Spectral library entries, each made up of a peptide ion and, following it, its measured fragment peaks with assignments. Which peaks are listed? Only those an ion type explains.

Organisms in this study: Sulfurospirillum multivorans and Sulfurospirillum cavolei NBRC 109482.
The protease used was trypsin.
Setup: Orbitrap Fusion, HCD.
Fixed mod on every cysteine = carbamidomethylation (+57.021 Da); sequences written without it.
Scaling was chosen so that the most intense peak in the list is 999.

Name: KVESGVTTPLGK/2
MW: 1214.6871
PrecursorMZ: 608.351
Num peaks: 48
129.102 999 y1-H2O
130.086 71 y1-NH3
147.113 144 y1
171.113 20 int. LG
173.129 20 int. VT-CO
186.124 67 y2-H2O
187.108 29 y2-NH3
189.087 19 int. ES-CO
200.176 28 a2
201.123 32 int. VT
204.134 337 y2
210.160 43 b2-H2O
211.144 71 b2-NH3
217.082 34 int. ES
228.171 125 b2
229.118 33 int. VE
240.134 42 int. GVT-H2O
258.145 38 int. GVT
268.166 26 int. PLG
317.218 43 y3
339.203 40 b3-H2O
340.187 24 b3-NH3
357.213 98 b3
373.171 23 int. VESG
392.714 31 b8-H2O 2+
396.261 48 y4-H2O
414.271 594 y4
426.235 19 b4-H2O
444.246 39 b4
501.268 24 b5
515.319 101 y5
599.345 88 precursor-H2O 2+
599.839 185 precursor-NH3 2+
616.367 137 y6
701.384 44 b7
715.436 46 y7
772.457 162 y8
774.438 26 a8
784.427 124 b8-H2O
802.431 191 b8
859.490 303 y9
970.522 90 y10-H2O
984.572 24 a10
988.532 737 y10
994.556 22 b10-H2O
1012.568 108 b10
1069.589 56 b11
1087.600 393 y11
Posterior probability: 0.99

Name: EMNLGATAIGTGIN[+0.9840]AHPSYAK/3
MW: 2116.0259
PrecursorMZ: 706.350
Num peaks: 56
129.102 91 y1-H2O
130.086 56 y1-NH3
136.076 46 immonium Y
147.113 124 y1
159.076 43 int. GT
167.082 214 int. PS-H2O
173.092 96 int. AT
185.092 281 int. PS
200.139 221 y2-H2O
212.103 105 int. GAT-H2O
218.150 98 y2
228.134 143 int. NL
230.114 113 int. GAT
233.095 646 a2
242.150 49 int. LGA
243.080 261 b2-H2O
246.091 73 int. MN
261.090 465 b2
285.156 91 int. NLG
301.151 307 int. GATA
329.182 47 int. IGTG
343.198 47 int. LGAT
357.123 999 b3-H2O
375.133 415 b3
381.213 62 y3
387.200 49 y7 2+
444.714 93 y8 2+
460.223 53 a4
468.245 70 y4
470.207 163 b4-H2O
488.218 58 b4
527.229 159 b5-H2O
529.767 74 y10 2+
565.299 773 y5
580.291 73 y11 2+
599.249 43 b6-NH3
599.797 64 y12-H2O 2+
608.802 223 y12 2+
656.339 56 y13-H2O 2+
665.345 217 y13 2+
684.347 52 y6-H2O
700.863 119 y14 2+
702.358 181 y6
751.387 107 y15 2+
773.395 311 y7
786.905 48 y16 2+
806.411 79 y17-H2O 2+
815.417 217 y17 2+
888.422 622 y8
1001.507 116 y9
1058.528 298 y10
1159.576 171 y11
1198.586 104 y12-H2O
1216.597 715 y12
1329.681 135 y13
1400.719 48 y14
Posterior probability: 0.99

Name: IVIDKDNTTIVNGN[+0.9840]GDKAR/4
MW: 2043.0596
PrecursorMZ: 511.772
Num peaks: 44
175.119 82 y1
185.165 999 a2
187.144 135 int. TI-CO
201.123 39 int. ID-CO
213.160 378 b2
214.119 44 int. VN
215.139 66 int. TI
229.118 38 int. ID
244.129 52 int. DK
246.156 46 y2
273.653 110 y5 2+
331.167 80 y6 2+
359.678 141 y7 2+
374.251 146 y3
408.186 73 y8-NH3 2+
416.699 273 y8 2+
457.719 66 y9-NH3 2+
466.234 232 y9 2+
472.240 29 int. IDKD
491.764 30 b9-H2O 2+
522.776 63 y10 2+
535.274 47 y15 3+
546.300 211 y5
573.301 40 y11 2+
573.615 65 y16 3+
611.310 97 y17 3+
643.317 27 y6-H2O
644.333 33 y18 3+
661.327 188 y6
700.339 33 y7-H2O
718.349 397 y7
738.358 50 y14 2+
793.894 26 y15-NH3 2+
802.407 51 y15 2+
814.382 41 y8-H2O
815.365 162 y8-NH3
832.392 676 y8
851.408 32 y16-NH3 2+
859.920 85 y16 2+
914.434 103 y9-NH3
931.461 301 y9
982.523 42 b9-H2O
1000.533 73 b9
1044.544 44 y10
Posterior probability: 0.99

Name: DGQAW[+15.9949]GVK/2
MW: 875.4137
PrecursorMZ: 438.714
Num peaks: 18
129.102 454 y1-H2O
130.086 237 y1-NH3
145.061 502 a2
147.113 609 y1
155.045 123 b2-H2O
173.056 732 b2
246.181 171 y2
283.103 284 b3-H2O
301.114 524 b3
303.202 612 y3
331.140 126 int. AW[+15.9949]G
359.171 248 int. W[+15.9949]GV
372.152 110 b4
487.267 999 y4-H2O
505.277 270 y4
576.315 693 y5
687.347 350 y6-NH3
704.375 106 y6
Posterior probability: 0.90

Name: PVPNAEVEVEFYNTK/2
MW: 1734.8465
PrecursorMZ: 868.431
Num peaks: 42
120.081 105 immonium F
129.102 272 y1-H2O
130.086 82 y1-NH3
136.076 213 immonium Y
147.113 125 y1
169.133 697 a2
184.108 105 int. PN-CO
186.087 53 int. NA
197.128 310 b2
201.087 51 int. AE
201.123 55 int. EV-CO
212.103 654 int. PN
216.098 82 int. NT
229.119 57 int. EV
248.160 123 y2
283.140 431 int. PNA
300.155 67 int. AEV
315.130 77 int. NAE
345.176 62 y3-NH3
362.203 177 y3
412.183 486 int. PNAE
511.251 206 int. PNAEV
525.267 178 y4
608.305 59 b6
640.295 181 int. PNAEVE
672.336 295 y5
761.364 88 y13-H2O 2+
761.860 113 y13-NH3 2+
770.370 999 y13 2+
783.368 43 y6-H2O
801.379 314 y6
819.904 62 y14 2+
900.447 297 y7
1011.475 76 y8-H2O
1029.490 627 y8
1128.557 505 y9
1239.590 43 y10-H2O
1257.602 344 y10
1328.638 379 y11
1442.679 175 y12
1522.710 38 y13-NH3
1539.734 347 y13
Posterior probability: 0.99